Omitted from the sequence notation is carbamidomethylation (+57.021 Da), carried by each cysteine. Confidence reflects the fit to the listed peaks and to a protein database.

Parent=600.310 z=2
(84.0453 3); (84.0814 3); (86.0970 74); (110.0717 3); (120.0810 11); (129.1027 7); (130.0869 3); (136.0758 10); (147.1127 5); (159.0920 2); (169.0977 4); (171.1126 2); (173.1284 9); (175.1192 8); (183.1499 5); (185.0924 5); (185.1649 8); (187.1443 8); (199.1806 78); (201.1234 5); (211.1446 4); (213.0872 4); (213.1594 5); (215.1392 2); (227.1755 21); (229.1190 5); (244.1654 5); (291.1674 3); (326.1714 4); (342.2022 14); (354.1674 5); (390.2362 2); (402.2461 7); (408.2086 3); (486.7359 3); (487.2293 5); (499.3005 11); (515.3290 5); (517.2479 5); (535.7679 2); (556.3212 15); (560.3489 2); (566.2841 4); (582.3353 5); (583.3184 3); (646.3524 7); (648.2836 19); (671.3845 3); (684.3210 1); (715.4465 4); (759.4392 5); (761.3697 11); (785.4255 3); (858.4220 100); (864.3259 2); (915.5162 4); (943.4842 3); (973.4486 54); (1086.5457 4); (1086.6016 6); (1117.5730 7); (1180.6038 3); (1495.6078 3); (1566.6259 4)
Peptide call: LIDPLMD(-18.01)CLK
Confidence: good, 90%
Mods: dehydration on D7
Monoisotopic mass: 1198.6090 Da
Explained intensity: 67%
Cleavages seen: 6 of 9
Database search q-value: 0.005
Neutral mass: 1198.605 Da
Order taken from the database: D7-L9
Fragment assignments: {"y1": 147.1127, "y4": 517.2479, "y5": 648.2836, "y6": 761.3697, "y7": 858.4220, "y8": 973.4486, "y8²⁺": 487.2293, "b2": 227.1755, "b3": 342.2022, "y1-H2O": 129.1027, "y1-NH3": 130.0869, "a2": 199.1806, "int(PL-CO)": 183.1499, "int(DP-CO)": 185.0924, "int(ID-CO)": 201.1234, "int(PL)": 211.1446, "int(DP)": 213.0872, "int(ID)": 229.1190, "int(IDP)": 326.1714, "immonium K-NH3": 84.0814, "immonium L/I": 86.0970}

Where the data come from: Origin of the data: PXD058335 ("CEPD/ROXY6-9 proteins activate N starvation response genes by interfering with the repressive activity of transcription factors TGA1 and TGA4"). The sample material stems from Arabidopsis thaliana. Recorded for this sample: strain: Col-0; material: root; treatment: biotin 150 µM, 1 h; extract: streptavidin pull-down of biotinylated proteins. Digestion was done with trypsin. Note that the instrument was Q Exactive HF. Fragments with a clear isotope pattern were recalculated as singly charged ions.